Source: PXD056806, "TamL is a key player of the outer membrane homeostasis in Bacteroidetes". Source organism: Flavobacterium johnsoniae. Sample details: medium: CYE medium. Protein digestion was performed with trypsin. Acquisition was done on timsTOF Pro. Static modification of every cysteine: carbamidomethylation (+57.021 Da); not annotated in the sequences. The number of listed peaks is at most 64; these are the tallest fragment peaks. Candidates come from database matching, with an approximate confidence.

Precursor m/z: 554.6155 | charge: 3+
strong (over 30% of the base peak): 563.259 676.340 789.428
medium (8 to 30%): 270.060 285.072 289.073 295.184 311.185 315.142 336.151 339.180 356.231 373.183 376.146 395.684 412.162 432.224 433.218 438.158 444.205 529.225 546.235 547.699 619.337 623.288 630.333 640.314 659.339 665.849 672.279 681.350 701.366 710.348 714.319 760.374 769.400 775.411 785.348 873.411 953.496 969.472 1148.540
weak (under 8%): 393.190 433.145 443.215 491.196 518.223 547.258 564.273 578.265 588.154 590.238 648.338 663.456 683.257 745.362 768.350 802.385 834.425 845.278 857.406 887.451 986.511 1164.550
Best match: AIAQNPDYLIMQER
Posterior probability: 0.90
Modifications: none | Matched intensity: 39% | Bond coverage: 6 of 13 | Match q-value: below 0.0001 | Neutral mass: 1660.825 Da | Residues whose order the peaks leave open: A1-N5, P6-D7, Q12-R14
Assigned peaks:
y3: 432.224
y4: 563.259
y5: 676.340
y6: 789.428
y9: 1164.550
b7: 710.348
b8: 873.411
b9: 986.511
y4-NH3: 546.235
b9-NH3: 969.472